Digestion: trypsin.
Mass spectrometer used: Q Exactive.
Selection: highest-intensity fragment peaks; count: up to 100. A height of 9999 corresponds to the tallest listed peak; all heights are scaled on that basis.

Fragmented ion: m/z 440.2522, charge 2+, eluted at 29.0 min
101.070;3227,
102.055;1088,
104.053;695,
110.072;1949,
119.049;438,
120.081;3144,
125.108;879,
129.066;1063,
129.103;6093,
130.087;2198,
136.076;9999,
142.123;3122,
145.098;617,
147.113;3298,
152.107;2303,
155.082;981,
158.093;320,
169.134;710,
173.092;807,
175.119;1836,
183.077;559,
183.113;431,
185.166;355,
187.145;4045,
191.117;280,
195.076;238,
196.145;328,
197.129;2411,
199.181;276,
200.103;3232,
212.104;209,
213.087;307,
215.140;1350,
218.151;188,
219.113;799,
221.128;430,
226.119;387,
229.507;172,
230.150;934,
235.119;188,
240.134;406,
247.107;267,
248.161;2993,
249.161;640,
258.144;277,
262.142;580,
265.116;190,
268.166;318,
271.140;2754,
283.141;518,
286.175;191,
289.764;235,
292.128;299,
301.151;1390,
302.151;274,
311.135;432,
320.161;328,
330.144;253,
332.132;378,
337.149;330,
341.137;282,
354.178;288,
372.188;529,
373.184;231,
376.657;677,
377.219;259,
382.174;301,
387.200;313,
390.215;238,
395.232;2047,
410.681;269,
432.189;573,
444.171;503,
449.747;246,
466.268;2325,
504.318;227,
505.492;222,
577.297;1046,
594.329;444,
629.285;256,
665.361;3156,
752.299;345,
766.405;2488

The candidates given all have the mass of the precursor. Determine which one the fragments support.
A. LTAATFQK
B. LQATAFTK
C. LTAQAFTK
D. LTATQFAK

C fits best. Ion types: b and y; matched: 6 for A, 5 for B, 9 for C and 7 for D.

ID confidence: 99%
Assignments: {"147.11": "y1", "248.16": "y2", "395.23": "y3", "466.27": "y4", "594.33": "y5", "665.36": "y6", "766.41": "y7", "215.14": "b2", "286.18": "b3", "129.10": "y1-H2O", "130.09": "y1-NH3", "230.15": "y2-H2O", "377.22": "y3-H2O", "577.30": "y5-NH3", "197.13": "b2-H2O", "268.17": "b3-H2O", "187.15": "a2", "271.14": "int AQA", "283.14": "int TAQ-H2O", "301.15": "int TAQ", "302.15": "int AFT-H2O", "320.16": "int AFT", "372.19": "int TAQA", "120.08": "imm F"}